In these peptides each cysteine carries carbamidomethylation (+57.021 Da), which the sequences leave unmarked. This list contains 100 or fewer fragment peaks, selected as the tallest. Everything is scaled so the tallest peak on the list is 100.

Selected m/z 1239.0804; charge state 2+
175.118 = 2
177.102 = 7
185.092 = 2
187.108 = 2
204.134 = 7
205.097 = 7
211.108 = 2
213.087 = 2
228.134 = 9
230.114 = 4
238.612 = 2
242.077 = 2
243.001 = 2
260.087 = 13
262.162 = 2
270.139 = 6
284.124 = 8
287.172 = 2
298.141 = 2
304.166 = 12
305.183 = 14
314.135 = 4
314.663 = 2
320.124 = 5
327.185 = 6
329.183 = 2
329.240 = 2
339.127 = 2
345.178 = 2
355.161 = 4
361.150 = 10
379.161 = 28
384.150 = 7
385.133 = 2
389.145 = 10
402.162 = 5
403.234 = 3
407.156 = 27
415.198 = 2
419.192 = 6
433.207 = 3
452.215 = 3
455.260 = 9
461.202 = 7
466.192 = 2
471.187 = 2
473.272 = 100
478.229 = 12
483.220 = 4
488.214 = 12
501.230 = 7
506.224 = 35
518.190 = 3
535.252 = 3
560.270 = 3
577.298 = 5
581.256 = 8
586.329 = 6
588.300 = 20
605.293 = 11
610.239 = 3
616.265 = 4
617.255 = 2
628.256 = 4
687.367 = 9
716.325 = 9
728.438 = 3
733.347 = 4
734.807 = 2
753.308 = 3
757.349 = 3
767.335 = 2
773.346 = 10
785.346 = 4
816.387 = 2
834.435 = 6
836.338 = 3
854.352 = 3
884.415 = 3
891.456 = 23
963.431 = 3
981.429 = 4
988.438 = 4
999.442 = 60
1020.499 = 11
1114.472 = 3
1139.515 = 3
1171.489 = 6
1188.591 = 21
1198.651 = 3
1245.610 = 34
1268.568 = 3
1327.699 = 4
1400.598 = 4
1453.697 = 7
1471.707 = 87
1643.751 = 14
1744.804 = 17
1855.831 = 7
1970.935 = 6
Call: SDGFVVQTGDPEGPAEGFVDPATGK [99%]
Cleavages seen: 16 of 24
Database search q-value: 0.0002
Measured neutral mass: 2476.146 Da
Peak assignments:
- 473.272: y(5)
- 1471.707: y(15)
- 506.224: b(5)
- 1245.610: y(13)
- 379.161: a(4)
- 407.156: b(4)
- 891.456: y(9)
- 1188.591: y(12)
- 588.300: y(6)
- 1744.804: y(18)
- 305.183: y(3)
- 260.087: b(3)
- 488.214: b(5)-H2O
- 478.229: a(5)
- 304.166: GFV internal
- 1020.499: y(10)
- 605.293: b(6)
- 389.145: b(4)-H2O
- 687.367: y(7)
- 455.260: y(5)-H2O
- 716.325: b(7)-NH3
- 228.134: VQ internal
- 581.256: PEGPAE internal
- 284.124: PEG internal
- 1855.831: y(19)-NH3
- 204.134: y(2)
- 205.097: GF internal
- 177.102: GF-CO internal
- 1453.697: y(15)-H2O
- 419.192: DGFV internal
- 834.435: y(8)
- 320.124: DGF internal
- 577.298: a(6)
- 402.162: QTGD internal
- 733.347: b(7)
- 230.114: QT internal
- 355.161: EGPA internal
- 988.438: b(10)-H2O
- 452.215: PEGPA internal
- 403.234: GFVV internal
- 433.207: EGFV internal
- 187.108: y(2)-NH3
- 329.183: VQT internal
- 287.172: y(3)-H2O
- 816.387: b(8)-H2O
- 185.092: DP-CO internal
- 298.141: PAE internal
- 213.087: DP internal
- 242.077: b(3)-H2O

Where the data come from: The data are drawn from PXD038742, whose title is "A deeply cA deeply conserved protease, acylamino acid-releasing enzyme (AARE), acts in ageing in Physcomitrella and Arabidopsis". Digestion enzyme: trypsin. Run on Q Exactive.